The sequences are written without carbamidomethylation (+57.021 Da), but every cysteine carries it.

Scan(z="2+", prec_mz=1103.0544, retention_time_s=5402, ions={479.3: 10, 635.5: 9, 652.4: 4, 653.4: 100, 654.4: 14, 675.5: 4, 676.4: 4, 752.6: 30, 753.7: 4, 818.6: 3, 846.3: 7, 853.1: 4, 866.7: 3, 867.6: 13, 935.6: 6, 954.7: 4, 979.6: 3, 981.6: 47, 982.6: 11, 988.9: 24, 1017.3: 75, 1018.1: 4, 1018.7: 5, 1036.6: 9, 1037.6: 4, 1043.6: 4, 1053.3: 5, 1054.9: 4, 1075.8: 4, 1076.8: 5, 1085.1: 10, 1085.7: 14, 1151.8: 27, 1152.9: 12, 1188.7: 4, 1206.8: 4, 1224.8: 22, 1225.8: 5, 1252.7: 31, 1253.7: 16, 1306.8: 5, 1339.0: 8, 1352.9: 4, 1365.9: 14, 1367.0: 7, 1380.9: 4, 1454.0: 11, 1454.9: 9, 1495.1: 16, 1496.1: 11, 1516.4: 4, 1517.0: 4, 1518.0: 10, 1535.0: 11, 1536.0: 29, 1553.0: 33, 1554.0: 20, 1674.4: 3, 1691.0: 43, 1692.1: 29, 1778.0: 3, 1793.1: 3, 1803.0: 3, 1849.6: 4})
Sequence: TAGPSTPVEITGINDVPQAGDR(+10)
Probability: 0.99
Mods: a heavy SILAC label on R22; Theoretical neutral mass: 2204.0949 Da; Mass error: -0.3 ppm; Backbone bonds with an ion: 12 of 21; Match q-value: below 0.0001; Protein: Translation initiation factor IF-2 (infB, A6QGG8); Organism: Staphylococcus aureus; Observed mass: 2204.094 Da; Order not shown by the fragments: T1-A2, P4-T6, P7-V8, G12-I13, P17-Q18, A19-R22
Fragment assignments: 635.5 is y6-H2O, 653.4 is y6, 654.4 is y6 isotope, 752.6 is y7, 753.7 is y7 isotope, 846.3 is y16^2, 867.6 is y8, 935.6 is b10-H2O, 981.6 is y9, 982.6 is y9 isotope, 988.9 is y19^2, 1017.3 is y20^2, 1036.6 is b11-H2O, 1037.6 is b11-H2O isotope, 1054.9 is b11, 1076.8 is y10-H2O, 1151.8 is y11, 1152.9 is y11 isotope, 1206.8 is b13-H2O, 1224.8 is b13, 1225.8 is b13 isotope, 1252.7 is y12, 1253.7 is y12 isotope, 1339.0 is b14, 1365.9 is y13, 1367.0 is y13 isotope, 1454.0 is b15, 1454.9 is b15 isotope, 1495.1 is y14, 1496.1 is y14 isotope, 1535.0 is b16-H2O, 1536.0 is b16-NH3, 1553.0 is b16, 1554.0 is b16 isotope, 1691.0 is y16, 1692.1 is y16 isotope, 1778.0 is b18

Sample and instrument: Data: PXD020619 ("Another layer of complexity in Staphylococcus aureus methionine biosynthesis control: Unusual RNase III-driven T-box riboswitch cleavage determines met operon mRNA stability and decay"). Species of origin: Staphylococcus aureus subsp. aureus str. Newman. Proteins were subjected to digestion with trypsin. Fragment ions were generated by CID. Low-resolution MS/MS; allow 0.5 m/z on fragment masses.